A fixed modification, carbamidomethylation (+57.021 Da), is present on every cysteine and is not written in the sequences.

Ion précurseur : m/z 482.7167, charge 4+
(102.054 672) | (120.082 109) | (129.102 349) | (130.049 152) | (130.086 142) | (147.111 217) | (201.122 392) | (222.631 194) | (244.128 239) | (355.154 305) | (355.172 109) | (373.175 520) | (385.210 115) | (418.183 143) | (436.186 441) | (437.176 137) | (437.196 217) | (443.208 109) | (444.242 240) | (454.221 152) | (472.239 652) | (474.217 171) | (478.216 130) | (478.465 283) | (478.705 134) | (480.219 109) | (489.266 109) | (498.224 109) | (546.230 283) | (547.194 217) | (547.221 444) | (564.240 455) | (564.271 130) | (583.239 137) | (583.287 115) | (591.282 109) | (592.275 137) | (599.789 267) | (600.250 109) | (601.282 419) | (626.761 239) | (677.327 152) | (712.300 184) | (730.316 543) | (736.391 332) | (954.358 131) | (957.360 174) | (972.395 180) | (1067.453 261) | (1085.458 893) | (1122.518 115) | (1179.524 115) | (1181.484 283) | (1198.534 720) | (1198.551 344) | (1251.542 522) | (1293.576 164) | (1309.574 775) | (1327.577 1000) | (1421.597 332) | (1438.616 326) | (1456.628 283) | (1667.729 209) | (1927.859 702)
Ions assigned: y1 +K 147.111; y3 +CE 436.186; y4 +Q 564.240; y5 +I 677.327; y8 +LQE[Cation:Ca] 1085.458; y9 +L 1198.551; y10 +E 1327.577; y11 +E 1456.628; b2 +DK 244.128; b3 +E 373.175; b4 +V 472.239; b5 +E 601.282; b6 +E 730.316; b10 1251.542; y1-H2O 129.102; y1-NH3 130.086; y4-H2O 546.230; y4-NH3 547.221; y7-H2O 954.358; y8-H2O 1067.453; y10-H2O 1309.574; y11-H2O 1438.616; y13-NH3 1667.729; a4 444.242; prec-H2O++++ 478.216; prec-NH3++++ 478.465; prec 1927.859; imm. E 102.054
Potential peptides:
#1 DKEVEELLQEIQCEK and a calcium ion in place of two protons (+37.947 Da), position not fixed by the fragments (confidence 90%)

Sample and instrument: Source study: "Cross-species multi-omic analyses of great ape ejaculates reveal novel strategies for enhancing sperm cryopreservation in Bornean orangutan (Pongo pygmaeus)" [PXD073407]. The study covers Pan troglodytes and Pongo pygmaeus. Conditions of this sample: material: sperm cells. The protease here was trypsin. The instrument was Orbitrap Fusion.